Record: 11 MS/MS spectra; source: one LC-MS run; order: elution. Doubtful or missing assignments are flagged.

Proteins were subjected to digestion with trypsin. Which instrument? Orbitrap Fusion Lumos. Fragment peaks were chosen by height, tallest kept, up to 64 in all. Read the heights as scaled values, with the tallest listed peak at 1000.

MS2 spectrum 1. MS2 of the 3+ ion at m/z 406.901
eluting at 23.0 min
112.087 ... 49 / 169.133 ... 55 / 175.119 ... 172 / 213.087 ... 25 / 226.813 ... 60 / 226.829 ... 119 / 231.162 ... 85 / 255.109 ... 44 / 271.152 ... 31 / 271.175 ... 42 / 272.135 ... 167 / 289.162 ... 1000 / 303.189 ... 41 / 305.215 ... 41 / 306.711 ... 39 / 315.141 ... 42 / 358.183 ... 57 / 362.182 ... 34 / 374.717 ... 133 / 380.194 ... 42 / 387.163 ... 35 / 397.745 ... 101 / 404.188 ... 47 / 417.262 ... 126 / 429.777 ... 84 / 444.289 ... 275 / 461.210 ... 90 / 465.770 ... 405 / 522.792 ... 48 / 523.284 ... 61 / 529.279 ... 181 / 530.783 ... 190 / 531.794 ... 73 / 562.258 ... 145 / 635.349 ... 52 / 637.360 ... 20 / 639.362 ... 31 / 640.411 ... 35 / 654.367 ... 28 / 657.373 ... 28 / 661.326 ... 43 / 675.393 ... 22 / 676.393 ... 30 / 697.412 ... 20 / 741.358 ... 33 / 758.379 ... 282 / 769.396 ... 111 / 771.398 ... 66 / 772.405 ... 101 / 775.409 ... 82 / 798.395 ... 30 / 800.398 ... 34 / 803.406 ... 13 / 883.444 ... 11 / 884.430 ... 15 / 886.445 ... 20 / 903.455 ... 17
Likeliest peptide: [+304.2071]-RPVTGN[+0.9840]NR
Chance of being right: 99%
Mods: a TMTpro tag on the N-terminus and deamidation on N6
Theoretical neutral mass: 1217.6801 Da
Peak annotations: 175.119 y1+, 289.162 y2+, 404.188 y3+, 461.210 y4+, 562.258 y5+, 661.326 y6+, 758.379 y7+, 231.162 b1++, 465.770 b6++, 522.792 b7++, 271.152 y2-H2O+, 272.135 y2-NH3+, 387.163 y3-NH3+, 741.358 y7-NH3+, 271.175 b2-NH3++, 640.411 b3-NH3+, 112.087 R-NH3 immonium, 305.215 tag ion

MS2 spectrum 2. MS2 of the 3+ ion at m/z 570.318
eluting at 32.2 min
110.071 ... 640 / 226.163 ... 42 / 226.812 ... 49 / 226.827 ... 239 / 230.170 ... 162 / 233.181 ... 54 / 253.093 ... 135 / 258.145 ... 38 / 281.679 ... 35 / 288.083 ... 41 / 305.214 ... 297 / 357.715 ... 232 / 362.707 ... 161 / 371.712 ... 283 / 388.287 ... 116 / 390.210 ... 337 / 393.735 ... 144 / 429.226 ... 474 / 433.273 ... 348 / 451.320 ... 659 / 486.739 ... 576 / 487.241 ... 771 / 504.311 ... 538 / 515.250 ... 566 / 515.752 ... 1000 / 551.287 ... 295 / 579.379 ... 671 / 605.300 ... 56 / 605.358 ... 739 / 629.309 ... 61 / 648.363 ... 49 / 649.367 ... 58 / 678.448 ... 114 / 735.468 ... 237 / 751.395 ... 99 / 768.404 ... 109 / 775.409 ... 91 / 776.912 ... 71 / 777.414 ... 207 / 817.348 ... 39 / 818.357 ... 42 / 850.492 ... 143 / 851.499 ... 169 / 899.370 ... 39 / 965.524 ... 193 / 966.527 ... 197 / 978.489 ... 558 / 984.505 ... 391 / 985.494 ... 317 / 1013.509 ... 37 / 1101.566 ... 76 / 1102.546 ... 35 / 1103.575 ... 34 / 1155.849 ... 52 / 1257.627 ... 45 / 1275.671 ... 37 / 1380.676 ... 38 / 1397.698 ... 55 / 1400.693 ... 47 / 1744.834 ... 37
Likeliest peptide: [+304.2071]-QATHDDGVQK[+304.2071] picked at isotope +2
Chance of being right: 99%
Mods: a TMTpro tag on the N-terminus and a TMTpro tag on K10
Theoretical neutral mass: 1705.9244 Da
Peak annotations: 451.320 y1+, 226.163 y1++, 579.379 y2+, 678.448 y3+, 735.468 y4+, 850.492 y5+, 965.524 y6+, 433.273 b1+, 504.311 b2+, 605.358 b3+, 371.712 b4++, 429.226 b5++, 486.739 b6++, 515.250 b7++, 281.679 y2-NH3++, 362.707 b4-H2O++, 253.093 HD internal, 288.083 DDG internal, 110.071 H immonium, 305.214 tag ion, 487.241 b6++ iso1, 515.752 b7++ iso1, 851.499 y5+ iso1, 966.527 y6+ iso1

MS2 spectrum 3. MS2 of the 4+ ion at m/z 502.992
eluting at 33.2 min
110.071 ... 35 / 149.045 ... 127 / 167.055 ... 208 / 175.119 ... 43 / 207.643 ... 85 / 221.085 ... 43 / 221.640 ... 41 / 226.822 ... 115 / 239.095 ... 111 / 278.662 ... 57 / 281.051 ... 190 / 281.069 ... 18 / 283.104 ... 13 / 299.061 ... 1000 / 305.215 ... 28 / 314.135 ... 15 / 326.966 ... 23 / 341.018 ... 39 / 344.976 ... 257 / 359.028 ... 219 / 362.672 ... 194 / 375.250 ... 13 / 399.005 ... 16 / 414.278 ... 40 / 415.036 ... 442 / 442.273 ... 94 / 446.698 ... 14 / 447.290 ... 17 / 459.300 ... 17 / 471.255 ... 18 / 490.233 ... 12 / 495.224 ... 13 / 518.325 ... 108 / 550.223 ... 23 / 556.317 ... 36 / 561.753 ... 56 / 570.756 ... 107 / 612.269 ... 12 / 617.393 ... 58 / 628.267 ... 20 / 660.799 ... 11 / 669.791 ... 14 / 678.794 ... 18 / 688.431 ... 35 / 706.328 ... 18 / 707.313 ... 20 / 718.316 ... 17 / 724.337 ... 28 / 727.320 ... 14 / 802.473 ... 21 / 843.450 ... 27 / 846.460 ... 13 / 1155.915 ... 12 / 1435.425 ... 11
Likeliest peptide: [+304.2071]-HNPTDPTW[+31.9898]YDRDR
Chance of being right: 85%
Mods: a TMTpro tag on the N-terminus and dioxidation on W8
Theoretical neutral mass: 2007.9360 Da
Peak annotations: 175.119 y1+, 724.337 y5+, 362.672 y5++, 570.756 y8++, 628.267 y9++, 678.794 y10++, 727.320 y11++, 442.273 b1+, 221.640 b1++, 556.317 b2+, 278.662 b2++, 706.328 y5-H2O+, 707.313 y5-NH3+, 561.753 y8-H2O++, 669.791 y10-H2O++, 718.316 y11-H2O++, 414.278 a1+, 314.135 PTD internal, 550.223 YDRD internal, 110.071 H immonium, 305.215 tag ion

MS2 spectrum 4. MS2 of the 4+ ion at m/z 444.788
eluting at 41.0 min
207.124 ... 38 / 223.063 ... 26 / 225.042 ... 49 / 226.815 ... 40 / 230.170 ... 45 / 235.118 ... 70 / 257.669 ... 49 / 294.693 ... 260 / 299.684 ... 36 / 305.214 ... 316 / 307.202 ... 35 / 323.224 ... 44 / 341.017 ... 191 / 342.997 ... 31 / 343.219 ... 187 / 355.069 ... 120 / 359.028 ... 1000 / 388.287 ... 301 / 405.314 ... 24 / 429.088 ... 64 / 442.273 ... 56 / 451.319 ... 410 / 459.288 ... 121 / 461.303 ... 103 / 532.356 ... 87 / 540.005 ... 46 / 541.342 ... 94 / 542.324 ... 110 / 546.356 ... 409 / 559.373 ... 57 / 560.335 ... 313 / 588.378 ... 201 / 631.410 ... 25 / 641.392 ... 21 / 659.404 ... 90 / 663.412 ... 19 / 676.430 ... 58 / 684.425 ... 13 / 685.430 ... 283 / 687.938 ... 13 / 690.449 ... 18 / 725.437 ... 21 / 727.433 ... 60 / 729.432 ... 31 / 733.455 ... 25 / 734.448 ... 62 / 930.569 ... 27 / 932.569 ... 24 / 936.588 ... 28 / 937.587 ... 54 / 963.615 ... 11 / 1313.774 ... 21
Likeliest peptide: [+304.2071]-PGTVK[+304.2071]PHK[+304.2071]
Chance of being right: 99%
Mods: a TMTpro tag on the N-terminus, a TMTpro tag on K5 and a TMTpro tag on K8
Theoretical neutral mass: 1775.1239 Da
Peak annotations: 451.319 y1+, 588.378 y2+, 294.693 y2++, 685.430 y3+, 343.219 y3++, 559.373 y4++, 687.938 y7++, 459.288 b2+, 560.335 b3+, 659.404 b4+, 546.356 b5++, 663.412 b7++, 542.324 b3-H2O+, 641.392 b4-H2O+, 631.410 a4+, 207.124 PH-CO internal, 235.118 PH internal, 690.449 GTVK[+304.2071] internal, 305.214 tag ion

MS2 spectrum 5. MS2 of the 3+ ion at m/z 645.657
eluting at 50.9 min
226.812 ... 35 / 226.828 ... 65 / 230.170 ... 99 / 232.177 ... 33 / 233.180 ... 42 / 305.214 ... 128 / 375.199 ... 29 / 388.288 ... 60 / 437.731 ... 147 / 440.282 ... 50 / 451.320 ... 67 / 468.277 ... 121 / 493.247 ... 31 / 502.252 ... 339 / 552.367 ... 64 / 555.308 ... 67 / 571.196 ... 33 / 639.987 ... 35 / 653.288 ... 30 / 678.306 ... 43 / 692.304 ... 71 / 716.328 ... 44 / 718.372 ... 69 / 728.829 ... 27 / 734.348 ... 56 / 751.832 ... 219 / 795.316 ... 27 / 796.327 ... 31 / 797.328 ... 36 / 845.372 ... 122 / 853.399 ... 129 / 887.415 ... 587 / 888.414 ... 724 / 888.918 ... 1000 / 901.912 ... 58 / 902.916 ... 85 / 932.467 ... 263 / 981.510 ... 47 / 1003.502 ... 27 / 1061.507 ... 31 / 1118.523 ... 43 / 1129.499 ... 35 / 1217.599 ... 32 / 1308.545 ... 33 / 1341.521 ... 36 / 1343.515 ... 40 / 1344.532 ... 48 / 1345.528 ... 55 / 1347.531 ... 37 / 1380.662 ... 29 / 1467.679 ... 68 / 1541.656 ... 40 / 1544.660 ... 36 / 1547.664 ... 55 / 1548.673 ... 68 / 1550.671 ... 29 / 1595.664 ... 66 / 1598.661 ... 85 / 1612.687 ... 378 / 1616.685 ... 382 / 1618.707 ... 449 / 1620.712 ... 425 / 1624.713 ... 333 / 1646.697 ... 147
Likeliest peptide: [+304.2071]-YSYVDENGETK[+304.2071] with a sodium ion in place of a proton (+21.982 Da); the site is not settled
Chance of being right: 90%
Peak annotations: 451.320 y1+, 552.367 y2+, 437.731 y5++, 1003.502 y6+, 502.252 y6++, 1118.523 y7+, 1217.599 y8+, 1380.662 y9+, 1467.679 y10+, 734.348 y10++, 468.277 b1+, 555.308 b2+, 718.372 b3+, 932.467 b5+, 1061.507 b6+, 493.247 y6-H2O++, 440.282 a1+, 639.987 precursor-NH3+++, 305.214 tag ion

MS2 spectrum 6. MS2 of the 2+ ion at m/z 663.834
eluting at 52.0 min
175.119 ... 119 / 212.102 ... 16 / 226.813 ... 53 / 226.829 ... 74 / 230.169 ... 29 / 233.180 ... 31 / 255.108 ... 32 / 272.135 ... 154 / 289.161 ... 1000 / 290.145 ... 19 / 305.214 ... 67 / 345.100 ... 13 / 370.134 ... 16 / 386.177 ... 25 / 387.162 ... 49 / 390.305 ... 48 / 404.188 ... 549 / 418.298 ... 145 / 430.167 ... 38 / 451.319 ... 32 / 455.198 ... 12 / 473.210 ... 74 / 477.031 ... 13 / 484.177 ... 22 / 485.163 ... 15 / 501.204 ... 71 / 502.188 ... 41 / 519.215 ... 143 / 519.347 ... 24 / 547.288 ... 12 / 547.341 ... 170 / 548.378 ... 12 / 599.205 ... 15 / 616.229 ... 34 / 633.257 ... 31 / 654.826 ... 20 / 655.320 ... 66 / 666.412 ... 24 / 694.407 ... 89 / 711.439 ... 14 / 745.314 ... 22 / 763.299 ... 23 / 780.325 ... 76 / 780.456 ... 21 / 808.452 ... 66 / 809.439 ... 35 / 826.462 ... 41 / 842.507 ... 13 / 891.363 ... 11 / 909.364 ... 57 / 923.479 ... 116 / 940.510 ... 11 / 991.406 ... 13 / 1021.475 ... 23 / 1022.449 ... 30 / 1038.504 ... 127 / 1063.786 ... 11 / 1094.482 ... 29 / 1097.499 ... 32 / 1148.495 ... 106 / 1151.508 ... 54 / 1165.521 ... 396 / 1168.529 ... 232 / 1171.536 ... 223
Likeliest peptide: [+304.2071]-LEFNN[+0.9840]DNR
Chance of being right: 99%
Mods: a TMTpro tag on the N-terminus and deamidation on N5
Theoretical neutral mass: 1325.6536 Da
Peak annotations: 175.119 y1+, 289.161 y2+, 404.188 y3+, 519.215 y4+, 633.257 y5+, 780.325 y6+, 909.364 y7+, 418.298 b1+, 547.341 b2+, 694.407 b3+, 808.452 b4+, 923.479 b5+, 1038.504 b6+, 272.135 y2-NH3+, 386.177 y3-H2O+, 387.162 y3-NH3+, 501.204 y4-H2O+, 502.188 y4-NH3+, 616.229 y5-NH3+, 763.299 y6-NH3+, 891.363 y7-H2O+, 1021.475 b6-NH3+, 390.305 a1+, 519.347 a2+, 666.412 a3+, 780.456 a4+, 654.826 precursor-H2O++, 655.320 precursor-NH3++, 305.214 tag ion

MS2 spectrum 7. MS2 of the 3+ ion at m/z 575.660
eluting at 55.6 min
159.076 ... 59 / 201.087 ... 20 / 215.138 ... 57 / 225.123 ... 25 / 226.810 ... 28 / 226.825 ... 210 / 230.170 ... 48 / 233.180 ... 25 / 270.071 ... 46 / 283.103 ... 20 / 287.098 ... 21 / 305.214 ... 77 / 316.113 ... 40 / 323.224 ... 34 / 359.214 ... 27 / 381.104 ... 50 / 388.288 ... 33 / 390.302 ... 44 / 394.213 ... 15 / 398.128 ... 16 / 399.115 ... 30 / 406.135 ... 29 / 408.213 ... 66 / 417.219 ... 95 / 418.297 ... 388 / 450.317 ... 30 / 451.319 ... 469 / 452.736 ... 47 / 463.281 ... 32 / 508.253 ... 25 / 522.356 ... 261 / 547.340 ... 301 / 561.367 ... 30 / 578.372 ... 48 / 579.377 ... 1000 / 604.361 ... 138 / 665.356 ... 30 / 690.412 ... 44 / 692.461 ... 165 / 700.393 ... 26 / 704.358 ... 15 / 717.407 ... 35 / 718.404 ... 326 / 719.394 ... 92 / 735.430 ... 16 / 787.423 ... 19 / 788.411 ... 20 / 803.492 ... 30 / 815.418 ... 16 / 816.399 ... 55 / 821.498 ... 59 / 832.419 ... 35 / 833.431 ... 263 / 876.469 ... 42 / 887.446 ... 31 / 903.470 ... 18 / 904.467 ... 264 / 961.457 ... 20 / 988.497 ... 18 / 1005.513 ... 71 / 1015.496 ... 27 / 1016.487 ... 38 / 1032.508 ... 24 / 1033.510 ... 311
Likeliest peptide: [+304.2071]-LEGNN[+0.9840]AELGAK[+304.2071]
Chance of being right: 90%
Other possibilities: [+304.2071]-LEGN[+0.9840]NAELGAK[+304.2071], 10%
Mods: a TMTpro tag on the N-terminus, deamidation on N5 and a TMTpro tag on K11
Theoretical neutral mass: 1723.9602 Da
Peak annotations under the best match: 451.319 y1+, 522.356 y2+, 579.377 y3+, 692.461 y4+, 821.498 y5+, 418.297 b1+, 547.340 b2+, 604.361 b3+, 718.404 b4+, 833.431 b5+, 904.467 b6+, 1033.510 b7+, 561.367 y3-H2O+, 803.492 y5-H2O+, 700.393 b4-H2O+, 815.418 b5-H2O+, 816.399 b5-NH3+, 887.446 b6-NH3+, 1015.496 b7-H2O+, 1016.487 b7-NH3+, 390.302 a1+, 690.412 a4+, 876.469 a6+, 1005.513 a7+, 201.087 AE internal, 287.098 GNN[+0.9840] internal, 316.113 N[+0.9840]AE internal, 305.214 tag ion

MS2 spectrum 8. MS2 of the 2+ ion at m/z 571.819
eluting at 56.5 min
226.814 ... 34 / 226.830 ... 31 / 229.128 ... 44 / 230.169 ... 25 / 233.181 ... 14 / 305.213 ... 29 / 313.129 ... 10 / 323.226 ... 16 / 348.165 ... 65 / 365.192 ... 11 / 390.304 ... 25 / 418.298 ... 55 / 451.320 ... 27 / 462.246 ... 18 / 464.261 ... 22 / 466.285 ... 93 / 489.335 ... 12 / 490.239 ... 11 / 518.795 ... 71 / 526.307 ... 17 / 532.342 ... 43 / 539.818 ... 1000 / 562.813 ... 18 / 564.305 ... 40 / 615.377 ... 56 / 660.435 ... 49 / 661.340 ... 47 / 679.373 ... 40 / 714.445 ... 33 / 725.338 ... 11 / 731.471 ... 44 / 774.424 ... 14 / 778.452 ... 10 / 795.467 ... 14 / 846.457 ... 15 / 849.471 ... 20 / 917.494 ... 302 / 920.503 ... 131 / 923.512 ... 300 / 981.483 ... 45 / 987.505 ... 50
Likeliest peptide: [+304.2071]-LGGM[+15.9949]VW[+3.9949]R
Chance of being right: 40%
Peak annotations: 365.192 y2+, 464.261 y3+, 725.338 y6+, 418.298 b1+, 532.342 b3+, 679.373 b4+, 778.452 b5+, 348.165 y2-NH3+, 661.340 y6-CH4SO+, 615.377 b4-CH4SO+, 714.445 b5-CH4SO+, 390.304 a1+, 539.818 precursor-CH4SO++, 562.813 precursor-H2O++, 305.213 tag ion

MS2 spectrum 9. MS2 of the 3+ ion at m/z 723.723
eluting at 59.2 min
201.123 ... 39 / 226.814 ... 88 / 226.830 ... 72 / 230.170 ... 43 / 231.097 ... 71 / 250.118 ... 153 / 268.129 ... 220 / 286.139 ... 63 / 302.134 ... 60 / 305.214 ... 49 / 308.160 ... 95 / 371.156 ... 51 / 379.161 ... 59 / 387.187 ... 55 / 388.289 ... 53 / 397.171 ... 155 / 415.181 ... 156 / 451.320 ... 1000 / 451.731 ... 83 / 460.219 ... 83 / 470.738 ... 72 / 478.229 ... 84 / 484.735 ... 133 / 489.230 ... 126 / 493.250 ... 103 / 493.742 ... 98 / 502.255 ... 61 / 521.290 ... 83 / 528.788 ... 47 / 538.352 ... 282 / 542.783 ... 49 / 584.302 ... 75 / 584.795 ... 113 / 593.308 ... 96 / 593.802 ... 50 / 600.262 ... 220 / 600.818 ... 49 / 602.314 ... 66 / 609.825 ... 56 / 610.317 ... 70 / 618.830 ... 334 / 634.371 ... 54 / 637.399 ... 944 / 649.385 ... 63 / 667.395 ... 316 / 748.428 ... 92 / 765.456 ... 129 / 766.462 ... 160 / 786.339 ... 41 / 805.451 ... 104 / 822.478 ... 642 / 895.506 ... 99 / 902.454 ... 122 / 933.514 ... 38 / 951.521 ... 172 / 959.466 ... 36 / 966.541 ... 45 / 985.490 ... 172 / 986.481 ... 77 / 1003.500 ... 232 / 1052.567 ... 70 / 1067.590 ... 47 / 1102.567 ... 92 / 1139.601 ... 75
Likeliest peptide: [+304.2071]-SELD[-18.0106]NGTVTAEVESK[+304.2071]
Chance of being right: 85%
Mods: a TMTpro tag on the N-terminus, dehydration on D4 and a TMTpro tag on K15
Theoretical neutral mass: 2168.1458 Da
Peak annotations: 451.320 y1+, 538.352 y2+, 667.395 y3+, 766.462 y4+, 895.506 y5+, 966.541 y6+, 1067.590 y7+, 593.308 y14+++, 521.290 b2+, 634.371 b3+, 902.454 b6+, 1003.500 b7+, 1102.567 b8+, 649.385 y3-H2O+, 985.490 b7-H2O+, 986.481 b7-NH3+, 302.134 TAE internal, 305.214 tag ion

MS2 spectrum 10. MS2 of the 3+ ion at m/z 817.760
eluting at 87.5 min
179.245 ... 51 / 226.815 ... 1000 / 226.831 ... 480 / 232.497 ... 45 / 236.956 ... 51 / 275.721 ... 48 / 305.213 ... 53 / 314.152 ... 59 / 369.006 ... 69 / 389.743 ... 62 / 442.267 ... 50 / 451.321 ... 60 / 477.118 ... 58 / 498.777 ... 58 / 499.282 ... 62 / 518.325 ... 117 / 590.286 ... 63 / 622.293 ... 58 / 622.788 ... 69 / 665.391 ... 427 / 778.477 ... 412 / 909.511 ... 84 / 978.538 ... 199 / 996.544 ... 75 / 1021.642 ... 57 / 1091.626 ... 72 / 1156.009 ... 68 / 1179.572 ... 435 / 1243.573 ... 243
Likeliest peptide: [+304.2071]-GVGFLMSLVPETSQHQ[+0.9840]LM[+15.9949]R
Chance of being right: 45%
Other possibilities: [+304.2071]-GVGFLMSLVPETSQ[+0.9840]HQLM[+15.9949]R, 25%
Peak annotations under the best match: 1243.573 y10+, 622.293 y10++, 518.325 b3+, 665.391 b4+, 778.477 b5+, 909.511 b6+, 996.544 b7+, 1179.572 y10-CH4SO+, 590.286 y10-CH4SO++, 978.538 b7-H2O+, 1091.626 b8-H2O+, 305.213 tag ion

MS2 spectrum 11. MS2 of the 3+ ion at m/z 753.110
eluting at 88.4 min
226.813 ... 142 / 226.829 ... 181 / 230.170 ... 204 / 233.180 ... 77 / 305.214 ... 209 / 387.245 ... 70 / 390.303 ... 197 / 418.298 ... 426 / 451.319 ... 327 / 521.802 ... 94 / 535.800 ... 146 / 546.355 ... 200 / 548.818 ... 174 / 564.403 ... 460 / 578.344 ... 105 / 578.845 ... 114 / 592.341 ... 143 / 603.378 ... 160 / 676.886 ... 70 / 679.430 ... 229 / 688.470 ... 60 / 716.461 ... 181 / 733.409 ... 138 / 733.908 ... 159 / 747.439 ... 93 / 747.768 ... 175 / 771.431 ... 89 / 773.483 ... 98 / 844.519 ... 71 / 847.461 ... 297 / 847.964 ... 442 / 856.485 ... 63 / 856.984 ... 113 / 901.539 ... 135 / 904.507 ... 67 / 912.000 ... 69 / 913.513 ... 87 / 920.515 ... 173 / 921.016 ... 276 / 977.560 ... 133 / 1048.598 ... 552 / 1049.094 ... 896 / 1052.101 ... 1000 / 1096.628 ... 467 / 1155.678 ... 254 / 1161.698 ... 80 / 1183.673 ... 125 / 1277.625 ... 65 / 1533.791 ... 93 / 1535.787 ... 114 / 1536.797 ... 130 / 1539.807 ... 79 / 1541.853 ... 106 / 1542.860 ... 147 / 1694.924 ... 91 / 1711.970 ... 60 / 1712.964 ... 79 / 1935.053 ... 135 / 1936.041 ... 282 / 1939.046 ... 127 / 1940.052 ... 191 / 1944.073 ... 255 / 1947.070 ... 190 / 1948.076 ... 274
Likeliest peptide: [+304.2071]-IQGIGAGFIPANLDLK[+304.2071] with a sodium ion in place of a proton (+21.982 Da) (unlocalised)
Chance of being right: 90%
Peak annotations: 451.319 y1+, 564.403 y2+, 1096.628 y7+, 548.818 y7++, 1541.853 y12+, 771.431 y12++, 1711.970 y14+, 856.485 y14++, 920.515 y15++, 418.298 b1+, 546.355 b2+, 603.378 b3+, 716.461 b4+, 773.483 b5+, 844.519 b6+, 901.539 b7+, 1161.698 b9+, 1694.924 y14-NH3+, 912.000 y15-NH3++, 390.303 a1+, 688.470 a4+, 747.439 precursor-NH3+++, 305.214 tag ion, 747.768 precursor-NH3+++ iso1, 856.984 y14++ iso1, 921.016 y15++ iso1, 1542.860 y12+ iso1, 1712.964 y14+ iso1